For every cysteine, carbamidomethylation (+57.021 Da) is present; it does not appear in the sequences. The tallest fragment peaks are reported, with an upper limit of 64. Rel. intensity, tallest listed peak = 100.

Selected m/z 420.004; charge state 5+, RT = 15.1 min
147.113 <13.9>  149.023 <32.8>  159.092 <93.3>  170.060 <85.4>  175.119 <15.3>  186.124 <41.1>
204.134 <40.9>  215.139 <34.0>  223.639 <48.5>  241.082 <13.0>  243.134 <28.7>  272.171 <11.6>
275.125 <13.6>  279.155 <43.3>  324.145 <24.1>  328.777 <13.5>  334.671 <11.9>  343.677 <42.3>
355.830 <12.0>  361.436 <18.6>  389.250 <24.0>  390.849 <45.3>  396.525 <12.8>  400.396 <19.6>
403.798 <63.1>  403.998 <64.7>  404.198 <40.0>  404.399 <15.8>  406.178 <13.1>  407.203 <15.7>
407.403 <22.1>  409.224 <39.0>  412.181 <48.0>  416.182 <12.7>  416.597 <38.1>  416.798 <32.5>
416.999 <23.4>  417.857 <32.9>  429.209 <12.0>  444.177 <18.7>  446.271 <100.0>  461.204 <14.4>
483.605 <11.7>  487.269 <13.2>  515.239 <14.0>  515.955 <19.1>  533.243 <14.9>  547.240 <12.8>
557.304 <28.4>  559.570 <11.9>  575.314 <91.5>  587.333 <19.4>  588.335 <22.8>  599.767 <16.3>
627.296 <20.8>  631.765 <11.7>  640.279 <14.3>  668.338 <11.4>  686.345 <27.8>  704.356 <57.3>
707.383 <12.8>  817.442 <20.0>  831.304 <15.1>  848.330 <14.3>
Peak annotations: 446.27 y5, 159.09 W immonium, 575.31 y6, 704.36 y7, 223.64 y5(2+), 279.16 y6-H2O(2+), 343.68 y7-H2O(2+), 186.12 y2-H2O, 204.13 y2, 409.22 y8(2+), 416.60 precursor-NH3(5+), 215.14 int(LE-CO), 416.80 precursor-NH3(5+) iso1, 243.13 int(LE), 557.30 y6-H2O, 686.35 y7-H2O, 324.15 b2, 389.25 y4, 417.00 precursor-NH3(5+) iso2, 407.40 precursor-CH4SO(5+) iso1, 817.44 y8, 407.20 precursor-CH4SO(5+), 461.20 b3, 848.33 b6, 640.28 b10(2+), 147.11 y1, 275.13 int(HH), 487.27 y10(2+), 631.77 b10-NH3(2+)
Assignment: WHHEEEKM[+15.9949]GVLEEGGKGK
How sure: 0.99
Other contenders: none close
Modified residues: oxidation on M8; Molecular formula: C90H138N26O30S; Cleavages seen: 11 of 17; Organism: Homo sapiens; Measured neutral mass: 2094.984 Da

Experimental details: Source species: Homo sapiens. The peptides come from proteins digested with trypsin. The method of fragmentation was HCD.